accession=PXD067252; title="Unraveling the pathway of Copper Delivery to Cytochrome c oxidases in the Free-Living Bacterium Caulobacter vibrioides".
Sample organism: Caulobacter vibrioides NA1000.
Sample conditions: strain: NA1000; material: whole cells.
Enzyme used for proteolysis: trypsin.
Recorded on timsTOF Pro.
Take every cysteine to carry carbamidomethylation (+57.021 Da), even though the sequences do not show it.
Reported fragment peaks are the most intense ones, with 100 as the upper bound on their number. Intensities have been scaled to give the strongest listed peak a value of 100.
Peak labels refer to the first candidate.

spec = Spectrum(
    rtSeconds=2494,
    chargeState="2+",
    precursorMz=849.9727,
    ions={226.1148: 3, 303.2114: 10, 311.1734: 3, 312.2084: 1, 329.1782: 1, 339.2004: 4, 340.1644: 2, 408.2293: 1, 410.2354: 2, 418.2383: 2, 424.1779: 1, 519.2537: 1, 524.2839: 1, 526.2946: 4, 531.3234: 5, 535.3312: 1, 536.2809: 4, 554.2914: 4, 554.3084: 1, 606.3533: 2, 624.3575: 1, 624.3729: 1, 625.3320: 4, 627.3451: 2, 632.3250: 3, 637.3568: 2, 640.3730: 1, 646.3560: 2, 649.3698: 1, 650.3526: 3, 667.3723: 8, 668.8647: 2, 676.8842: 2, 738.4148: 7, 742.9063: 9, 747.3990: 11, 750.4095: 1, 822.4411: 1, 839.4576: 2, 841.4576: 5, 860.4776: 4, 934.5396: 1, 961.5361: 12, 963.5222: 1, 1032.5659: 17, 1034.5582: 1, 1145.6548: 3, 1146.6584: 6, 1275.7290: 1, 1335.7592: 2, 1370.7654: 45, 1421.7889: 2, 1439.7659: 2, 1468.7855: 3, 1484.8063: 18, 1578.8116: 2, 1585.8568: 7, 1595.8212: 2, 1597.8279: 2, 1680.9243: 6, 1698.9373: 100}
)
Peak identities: 303.2114 [y2], 311.1734 [b3-H2O], 329.1782 [b3], 339.2004 [internal-PQL], 408.2293 [b4-H2O], 410.2354 [internal-PQLA], 418.2383 [y3], 526.2946 [a5], 531.3234 [y4], 536.2809 [b5-H2O], 554.2914 [b5], 624.3729 [internal-PQLATI], 637.3568 [y11 2+], 646.3560 [y5], 649.3698 [b6-H2O], 650.3526 [b6-NH3], 667.3723 [b6], 676.8842 [y12-H2O 2+], 738.4148 [b7], 742.9063 [y13 2+], 747.3990 [y6], 822.4411 [b8-NH3], 839.4576 [b8], 841.4576 [precursor-NH3 2+], 860.4776 [y7], 934.5396 [b9-H2O], 961.5361 [y8], 1032.5659 [y9], 1145.6548 [y10], 1370.7654 [y12], 1484.8063 [y13], 1585.8568 [y14], 1698.9373 [precursor]
Suggested sequence: ITNPQLATITDLDKR
ID confidence: 99%
Mods: none
Mass error: -0.2 ppm
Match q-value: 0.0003
Protein: NADH-quinone oxidoreductase chain M (nuoM, A0A0H3C7Z6)
Observed mass: 1697.931 Da
Termini: one end was not made by the enzyme
Order not fixed by the main ion series: K14-R15